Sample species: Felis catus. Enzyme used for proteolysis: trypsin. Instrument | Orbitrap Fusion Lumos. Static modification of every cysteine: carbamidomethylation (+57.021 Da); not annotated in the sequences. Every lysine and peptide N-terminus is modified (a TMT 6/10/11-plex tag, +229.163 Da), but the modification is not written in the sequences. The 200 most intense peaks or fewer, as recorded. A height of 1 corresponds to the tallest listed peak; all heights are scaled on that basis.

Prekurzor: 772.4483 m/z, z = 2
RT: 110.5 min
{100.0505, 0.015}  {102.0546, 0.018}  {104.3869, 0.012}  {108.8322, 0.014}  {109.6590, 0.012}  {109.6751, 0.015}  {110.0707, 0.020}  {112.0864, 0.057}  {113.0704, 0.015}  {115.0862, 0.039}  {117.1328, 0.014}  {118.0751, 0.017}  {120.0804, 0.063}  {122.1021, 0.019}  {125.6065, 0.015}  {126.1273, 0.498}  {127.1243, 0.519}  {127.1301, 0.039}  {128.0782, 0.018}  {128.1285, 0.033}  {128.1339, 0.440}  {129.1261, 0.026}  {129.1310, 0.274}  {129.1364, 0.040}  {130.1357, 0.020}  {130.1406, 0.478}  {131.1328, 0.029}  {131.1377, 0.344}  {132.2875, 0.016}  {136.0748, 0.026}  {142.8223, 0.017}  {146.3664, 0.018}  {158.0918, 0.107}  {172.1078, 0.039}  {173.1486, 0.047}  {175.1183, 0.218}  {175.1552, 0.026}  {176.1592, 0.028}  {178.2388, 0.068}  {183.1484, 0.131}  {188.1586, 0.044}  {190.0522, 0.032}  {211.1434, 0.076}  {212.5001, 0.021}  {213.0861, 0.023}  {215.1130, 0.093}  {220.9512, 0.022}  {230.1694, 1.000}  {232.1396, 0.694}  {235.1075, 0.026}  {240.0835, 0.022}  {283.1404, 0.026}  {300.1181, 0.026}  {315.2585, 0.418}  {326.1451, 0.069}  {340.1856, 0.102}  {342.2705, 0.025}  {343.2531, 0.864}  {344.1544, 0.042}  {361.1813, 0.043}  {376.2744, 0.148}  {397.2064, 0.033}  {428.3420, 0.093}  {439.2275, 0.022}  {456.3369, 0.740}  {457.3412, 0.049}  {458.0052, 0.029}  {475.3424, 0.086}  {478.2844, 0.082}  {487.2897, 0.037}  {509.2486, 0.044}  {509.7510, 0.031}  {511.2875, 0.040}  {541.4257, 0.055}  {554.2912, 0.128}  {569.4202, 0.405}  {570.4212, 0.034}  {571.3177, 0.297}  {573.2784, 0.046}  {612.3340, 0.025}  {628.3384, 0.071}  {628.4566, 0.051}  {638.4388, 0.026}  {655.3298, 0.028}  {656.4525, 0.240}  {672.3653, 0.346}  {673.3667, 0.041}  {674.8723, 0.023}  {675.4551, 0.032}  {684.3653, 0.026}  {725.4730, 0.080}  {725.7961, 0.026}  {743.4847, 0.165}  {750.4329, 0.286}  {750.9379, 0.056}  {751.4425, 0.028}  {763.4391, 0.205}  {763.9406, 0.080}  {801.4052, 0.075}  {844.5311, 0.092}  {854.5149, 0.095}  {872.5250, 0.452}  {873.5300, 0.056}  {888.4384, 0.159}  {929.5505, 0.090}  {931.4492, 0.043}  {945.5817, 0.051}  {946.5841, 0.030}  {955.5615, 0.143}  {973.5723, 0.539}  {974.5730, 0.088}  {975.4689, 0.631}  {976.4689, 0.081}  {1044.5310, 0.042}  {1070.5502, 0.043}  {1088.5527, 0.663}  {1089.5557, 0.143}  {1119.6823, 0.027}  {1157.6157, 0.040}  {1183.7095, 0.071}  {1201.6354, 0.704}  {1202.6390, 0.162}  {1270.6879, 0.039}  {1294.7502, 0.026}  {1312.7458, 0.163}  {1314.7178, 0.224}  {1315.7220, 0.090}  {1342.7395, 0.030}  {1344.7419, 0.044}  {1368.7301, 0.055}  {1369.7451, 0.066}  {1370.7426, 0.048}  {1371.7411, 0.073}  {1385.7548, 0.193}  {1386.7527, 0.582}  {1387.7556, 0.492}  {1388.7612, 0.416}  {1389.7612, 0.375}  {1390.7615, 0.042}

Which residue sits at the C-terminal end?
R, arginine.

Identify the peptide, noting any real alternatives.
LLLSSETPIEGR, 0.99

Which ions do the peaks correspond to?
102.0546 is Imm-E, 112.0864 is Imm-R-NH3, 126.1273 is reporter, 127.1243 is reporter, 127.1301 is reporter, 128.1285 is reporter, 128.1339 is reporter, 129.1261 is reporter, 129.1310 is reporter, 129.1364 is reporter, 130.1357 is reporter, 130.1406 is reporter, 131.1328 is reporter, 131.1377 is reporter, 158.0918 is y1-NH3, 175.1183 is y1, 183.1484 is int PI-CO, 211.1434 is int PI, 215.1130 is y2-NH3, 230.1694 is whole tag, 232.1396 is y2, 315.2585 is a1, 340.1856 is int PIE, 343.2531 is b1, 344.1544 is y3-NH3, 361.1813 is y3, 397.2064 is int PIEG, 428.3420 is a2, 456.3369 is b2, 457.3412 is b2 isotope, 541.4257 is a3, 554.2912 is y5-NH3, 569.4202 is b3, 570.4212 is b3 isotope, 571.3177 is y5, 628.4566 is a4, 638.4388 is b4-H2O, 656.4525 is b4, 672.3653 is y6, 673.3667 is y6 isotope, 725.4730 is b5-H2O, 743.4847 is b5, 763.4391 is prec-H2O++, 763.9406 is prec-H2O++ isotope, 801.4052 is y7, 844.5311 is a6, 854.5149 is b6-H2O, 872.5250 is b6, 873.5300 is b6 isotope, 888.4384 is y8, 945.5817 is a7, 946.5841 is a7 isotope, 955.5615 is b7-H2O, 973.5723 is b7, 974.5730 is b7 isotope, 975.4689 is y9, 976.4689 is y9 isotope, 1070.5502 is y10-H2O, 1088.5527 is y10, 1089.5557 is y10 isotope, 1183.7095 is b9, 1201.6354 is y11, 1202.6390 is y11 isotope, 1294.7502 is b10-H2O, 1312.7458 is b10

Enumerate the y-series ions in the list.
y1, y2, y3, y5, y6, y7, y8, y9, y10 and y11.